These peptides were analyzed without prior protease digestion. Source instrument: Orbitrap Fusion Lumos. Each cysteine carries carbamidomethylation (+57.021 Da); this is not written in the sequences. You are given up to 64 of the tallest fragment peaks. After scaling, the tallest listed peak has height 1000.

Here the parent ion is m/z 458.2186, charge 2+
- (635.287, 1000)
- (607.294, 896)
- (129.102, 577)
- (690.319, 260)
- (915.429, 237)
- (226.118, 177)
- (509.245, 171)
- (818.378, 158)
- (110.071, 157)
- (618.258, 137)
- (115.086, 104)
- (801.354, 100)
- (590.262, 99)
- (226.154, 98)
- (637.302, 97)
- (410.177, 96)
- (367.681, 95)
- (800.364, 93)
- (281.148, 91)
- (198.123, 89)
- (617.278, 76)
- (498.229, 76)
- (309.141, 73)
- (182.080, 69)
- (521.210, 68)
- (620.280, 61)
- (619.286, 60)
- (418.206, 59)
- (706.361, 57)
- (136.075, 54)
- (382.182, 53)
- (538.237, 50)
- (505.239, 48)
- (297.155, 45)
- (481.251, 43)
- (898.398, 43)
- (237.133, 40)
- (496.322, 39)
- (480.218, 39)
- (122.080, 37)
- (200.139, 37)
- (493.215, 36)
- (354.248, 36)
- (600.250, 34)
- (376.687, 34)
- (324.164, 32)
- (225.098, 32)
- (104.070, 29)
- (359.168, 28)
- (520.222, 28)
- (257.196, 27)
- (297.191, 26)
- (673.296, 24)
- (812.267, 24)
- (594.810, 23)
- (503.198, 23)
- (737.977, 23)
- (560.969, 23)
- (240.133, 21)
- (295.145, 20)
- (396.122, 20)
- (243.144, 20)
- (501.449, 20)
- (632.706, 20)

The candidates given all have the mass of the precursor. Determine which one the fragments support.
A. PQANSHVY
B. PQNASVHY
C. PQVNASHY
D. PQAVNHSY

A

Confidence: 0.99
Interpreted peaks: y1 = 182.080, y2 = 281.148, y3 = 418.206, y4 = 505.239, y5 = 619.286, y6 = 690.319, y7 = 818.378, b2 = 226.118, b3 = 297.155, b5 = 498.229, b6 = 635.287, b7^2 = 367.681, y6-17 = 673.296, y7-18 = 800.364, y7-17 = 801.354, b5-18 = 480.218, b6-18 = 617.278, b6-17 = 618.258, b6-18^2 = 309.141, b7-17^2 = 359.168, a2 = 198.123, a6 = 607.294, prec = 915.429, internal SH = 225.098, internal HV = 237.133, internal SHV = 324.164, internal ANSH = 410.177, immonium H = 110.071, immonium Y = 136.075